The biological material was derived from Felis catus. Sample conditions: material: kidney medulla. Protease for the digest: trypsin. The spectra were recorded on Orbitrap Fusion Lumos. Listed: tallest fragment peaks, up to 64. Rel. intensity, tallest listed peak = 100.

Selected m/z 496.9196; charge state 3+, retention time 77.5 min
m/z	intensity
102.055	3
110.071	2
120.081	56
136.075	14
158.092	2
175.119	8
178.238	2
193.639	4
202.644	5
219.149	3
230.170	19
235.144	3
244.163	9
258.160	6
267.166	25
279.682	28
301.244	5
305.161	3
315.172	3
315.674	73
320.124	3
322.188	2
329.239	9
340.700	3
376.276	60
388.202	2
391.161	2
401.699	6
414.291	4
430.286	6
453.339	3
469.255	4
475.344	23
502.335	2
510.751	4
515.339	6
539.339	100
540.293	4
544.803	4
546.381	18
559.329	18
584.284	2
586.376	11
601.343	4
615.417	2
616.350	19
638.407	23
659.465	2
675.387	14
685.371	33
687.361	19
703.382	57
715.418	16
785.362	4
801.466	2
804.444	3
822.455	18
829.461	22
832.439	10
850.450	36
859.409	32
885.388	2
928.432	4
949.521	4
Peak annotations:
- 175.119: y1
- 322.188: y2
- 469.255: y3
- 540.293: y4
- 859.409: y7
- 193.639: b1++
- 258.160: b2++
- 315.674: b3++
- 687.361: b4
- 401.699: b5++
- 510.751: b7++
- 584.284: b8++
- 158.092: y1-NH3
- 305.161: y2-NH3
- 785.362: b5-NH3
- 320.124: int GDF
- 391.161: int GDFA
- 102.055: immonium E
- 120.081: immonium F
- 230.170: tag ion
Interpretation: [TMT6plex]-REN[Deamidated]GDFAFFR, almost certain
Modifications: a TMT 6/10/11-plex tag on the N-terminus and deamidation on N3 | Chemical formula: C65[13C]4H98N17[15N]O19 | Mass error: +0.6 ppm | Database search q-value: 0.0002 | Neutral mass: 1487.737 Da | Residues whose order the peaks leave open: none